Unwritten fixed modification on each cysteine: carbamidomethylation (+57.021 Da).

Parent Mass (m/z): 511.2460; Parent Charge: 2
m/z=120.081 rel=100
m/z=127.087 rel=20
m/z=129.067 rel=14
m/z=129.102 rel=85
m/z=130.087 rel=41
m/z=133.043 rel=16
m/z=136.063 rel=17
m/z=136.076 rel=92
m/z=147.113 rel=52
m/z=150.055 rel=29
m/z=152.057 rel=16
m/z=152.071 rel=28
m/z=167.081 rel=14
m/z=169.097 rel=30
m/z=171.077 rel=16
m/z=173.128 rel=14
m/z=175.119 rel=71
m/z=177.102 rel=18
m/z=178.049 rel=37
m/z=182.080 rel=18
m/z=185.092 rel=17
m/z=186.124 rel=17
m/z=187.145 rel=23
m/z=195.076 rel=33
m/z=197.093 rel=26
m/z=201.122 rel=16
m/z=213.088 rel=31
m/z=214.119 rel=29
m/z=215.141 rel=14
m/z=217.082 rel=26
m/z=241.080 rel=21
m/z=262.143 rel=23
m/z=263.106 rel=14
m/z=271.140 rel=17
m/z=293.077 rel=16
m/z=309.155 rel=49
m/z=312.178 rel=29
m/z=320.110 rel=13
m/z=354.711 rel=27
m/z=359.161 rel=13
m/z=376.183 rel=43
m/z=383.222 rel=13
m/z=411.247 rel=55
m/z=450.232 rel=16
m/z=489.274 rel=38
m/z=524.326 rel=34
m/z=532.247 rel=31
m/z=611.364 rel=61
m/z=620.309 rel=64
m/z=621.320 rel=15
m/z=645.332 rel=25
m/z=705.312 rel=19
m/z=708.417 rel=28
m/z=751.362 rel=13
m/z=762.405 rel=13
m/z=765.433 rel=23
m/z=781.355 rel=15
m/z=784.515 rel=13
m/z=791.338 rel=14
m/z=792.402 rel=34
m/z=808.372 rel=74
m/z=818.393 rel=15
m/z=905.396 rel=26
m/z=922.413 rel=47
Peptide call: VNGMMLNDK, 0.99
Modified residues: none; Formula: C41H72N12O14S2; Calculated monoisotopic mass: 1020.4732 Da; Explained intensity: 33%; Neutral mass: 1020.477 Da
Peak labels: 129.102 y1-H2O | 808.372 y7 | 620.309 y5 | 147.113 y1 | 922.413 y8 | 376.183 y3 | 130.087 y1-NH3 | 489.274 y4 | 214.119 b2 | 905.396 y8-NH3 | 197.093 b2-NH3 | 262.143 y2 | 271.140 b3 | 186.124 a2 | 791.338 y7-NH3 | 359.161 y3-NH3 | 320.110 GMM internal

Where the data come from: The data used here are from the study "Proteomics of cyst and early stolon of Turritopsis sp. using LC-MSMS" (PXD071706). The digesting enzyme was trypsin. Recorded with HCD fragmentation (instrument: LTQ Orbitrap).